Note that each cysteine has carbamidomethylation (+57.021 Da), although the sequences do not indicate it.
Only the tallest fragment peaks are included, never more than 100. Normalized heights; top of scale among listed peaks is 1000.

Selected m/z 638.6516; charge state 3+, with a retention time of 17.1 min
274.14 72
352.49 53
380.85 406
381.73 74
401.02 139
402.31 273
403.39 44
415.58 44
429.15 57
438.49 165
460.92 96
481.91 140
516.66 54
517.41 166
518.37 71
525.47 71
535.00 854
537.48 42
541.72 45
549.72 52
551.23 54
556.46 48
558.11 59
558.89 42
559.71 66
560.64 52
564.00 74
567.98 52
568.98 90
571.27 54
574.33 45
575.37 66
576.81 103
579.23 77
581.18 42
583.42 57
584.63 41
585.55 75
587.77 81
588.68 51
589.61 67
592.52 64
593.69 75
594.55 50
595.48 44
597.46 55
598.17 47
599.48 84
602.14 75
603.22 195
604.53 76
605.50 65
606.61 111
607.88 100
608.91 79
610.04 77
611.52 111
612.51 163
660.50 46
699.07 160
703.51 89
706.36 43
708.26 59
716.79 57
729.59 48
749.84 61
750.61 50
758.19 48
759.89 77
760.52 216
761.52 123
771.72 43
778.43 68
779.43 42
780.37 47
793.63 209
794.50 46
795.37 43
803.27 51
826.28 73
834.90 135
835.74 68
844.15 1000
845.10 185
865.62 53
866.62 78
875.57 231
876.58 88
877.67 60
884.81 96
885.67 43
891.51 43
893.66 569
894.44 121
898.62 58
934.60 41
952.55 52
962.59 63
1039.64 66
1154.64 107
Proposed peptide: KVTSSTSSSSSN[+0.9840]GSVDVRK
Certainty: very strong
Monoisotopic mass: 1912.9338 Da
Error: -0.4 ppm
Bonds covered: 11 of 18
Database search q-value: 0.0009
From protein: Carboxypeptidase Y-deficient protein 8 (PEP8, P40335)
Species: Saccharomyces cerevisiae
Measured neutral mass: 1912.933 Da
Order taken from the database: S4-S7, S14-V15, V17-K19
Ions assigned: 402.31 = y3, 517.41 = y4, 703.51 = y6, 760.52 = y7, 380.85 = y7^2, 875.57 = y8, 438.49 = y8^2, 962.59 = y9, 481.91 = y9^2, 612.51 = y12^2, 793.63 = y16^2, 844.15 = y17^2, 893.66 = y18^2, 778.43 = b8, 952.55 = b10, 1039.64 = b11, 1154.64 = b12, 606.61 = b13^2, 599.48 = y5-NH3, 568.98 = y11^2 or b12-H2O^2, 884.81 = b18^2 or y18-H2O^2, 403.39 = y3 13C, 518.37 = y4 13C, 761.52 = y7 13C, 779.43 = b8 13C, 876.58 = y8 13C

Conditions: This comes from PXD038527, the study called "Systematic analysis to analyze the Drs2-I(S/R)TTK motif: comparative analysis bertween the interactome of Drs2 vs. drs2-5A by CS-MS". Sampled organism(s): Saccharomyces cerevisiae. Cryogenic lysis, DSSO crosslinking, GFP-Trap pull-down with stringent urea washes, on-bead reduction, alkylation and trypsin digestion, desalting; nanoLC C18 reversed-phase on LTQ-Orbitrap Velos Pro, positive mode, DDA top-20 CID. The sample: material: cells; treatment: DSSO crosslinking 2.5 mM; extract: GFP-Trap pull-down. Enzymatic digestion was performed using trypsin. MS2 spectra: CID, acquired on LTQ Orbitrap Velos. Fragment m/z values are accurate only to about 0.5.